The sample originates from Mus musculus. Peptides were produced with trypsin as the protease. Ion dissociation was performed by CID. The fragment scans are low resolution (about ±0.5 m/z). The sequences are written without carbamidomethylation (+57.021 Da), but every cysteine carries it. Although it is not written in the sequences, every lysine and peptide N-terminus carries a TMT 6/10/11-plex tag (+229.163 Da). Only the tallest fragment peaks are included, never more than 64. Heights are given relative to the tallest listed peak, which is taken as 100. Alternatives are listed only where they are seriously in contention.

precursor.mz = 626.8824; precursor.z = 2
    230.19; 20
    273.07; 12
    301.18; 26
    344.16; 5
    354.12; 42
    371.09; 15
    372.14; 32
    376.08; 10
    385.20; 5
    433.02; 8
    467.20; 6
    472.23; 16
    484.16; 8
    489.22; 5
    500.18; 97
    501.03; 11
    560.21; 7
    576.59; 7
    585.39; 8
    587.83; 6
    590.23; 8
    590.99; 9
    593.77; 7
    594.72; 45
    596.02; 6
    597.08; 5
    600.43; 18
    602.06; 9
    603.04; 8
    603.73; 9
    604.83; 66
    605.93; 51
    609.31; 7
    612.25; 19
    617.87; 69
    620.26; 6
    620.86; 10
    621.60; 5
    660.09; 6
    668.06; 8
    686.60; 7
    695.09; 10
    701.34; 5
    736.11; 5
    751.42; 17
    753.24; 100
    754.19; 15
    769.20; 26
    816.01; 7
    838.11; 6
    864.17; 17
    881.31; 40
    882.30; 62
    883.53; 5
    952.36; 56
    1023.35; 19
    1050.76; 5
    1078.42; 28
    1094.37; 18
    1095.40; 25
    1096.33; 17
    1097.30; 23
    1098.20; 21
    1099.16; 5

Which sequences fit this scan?
AAQPATLPVR
Estimated probability: 0.99

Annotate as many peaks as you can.
y3 +PVR: 371.09
y4 +L: 484.16
y7 +PAT: 753.24
y8 +Q: 881.31
y9 +A: 952.36
b2 +AA: 372.14
b3 +Q: 500.18
b5 +PA: 668.06
b6 +T: 769.20
b7 +L: 882.30
b9 +PV: 1078.42
y4-NH3: 467.20
a1: 273.07
a2: 344.16
a3: 472.23
prec-H2O++: 617.87
b3 iso1: 501.03
y7 iso1: 754.19

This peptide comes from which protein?
Adenomatous polyposis coli protein 2 (Apc2, Q9Z1K7), residues 1532 to 1541.

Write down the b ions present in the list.
b2, b3, b5, b6, b7 and b9.

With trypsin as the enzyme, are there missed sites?
No site was missed.

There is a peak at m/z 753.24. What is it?
What appears at m/z 753.24 is y7, namely the last 7 residues (PATLPVR), charge 1+.